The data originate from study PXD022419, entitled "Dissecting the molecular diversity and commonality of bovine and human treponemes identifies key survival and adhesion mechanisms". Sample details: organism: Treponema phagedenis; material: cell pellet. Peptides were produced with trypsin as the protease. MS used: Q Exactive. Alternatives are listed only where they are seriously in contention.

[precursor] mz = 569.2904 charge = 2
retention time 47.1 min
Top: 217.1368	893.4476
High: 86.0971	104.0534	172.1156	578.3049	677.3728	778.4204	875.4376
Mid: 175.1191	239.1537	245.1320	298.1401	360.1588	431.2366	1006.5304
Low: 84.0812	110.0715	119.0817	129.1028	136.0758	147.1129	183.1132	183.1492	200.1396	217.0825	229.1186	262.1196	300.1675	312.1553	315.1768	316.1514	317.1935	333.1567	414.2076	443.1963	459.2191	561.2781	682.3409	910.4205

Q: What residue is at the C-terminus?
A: R = arginine.

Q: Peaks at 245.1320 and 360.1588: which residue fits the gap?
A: Observed difference: 115.0268. Matching residue: aspartate (D). Residue mass: 115.0269.

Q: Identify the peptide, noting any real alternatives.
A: MIDTVFNAAR (99%)

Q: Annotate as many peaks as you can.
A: 175.1191 (y1), 317.1935 (y3), 431.2366 (y4), 578.3049 (y5), 677.3728 (y6), 778.4204 (y7), 893.4476 (y8), 1006.5304 (y9), 245.1320 (b2), 360.1588 (b3), 300.1675 (y3-NH3), 414.2076 (y4-NH3), 561.2781 (y5-NH3), 875.4376 (y8-H2O), 443.1963 (b4-H2O), 217.1368 (a2), 217.0825 (int DT), 229.1186 (int ID), 262.1196 (int FN), 298.1401 (int DTV-H2O), 316.1514 (int DTV), 333.1567 (int FNA), 86.0971 (L/I immonium), 104.0534 (M immonium)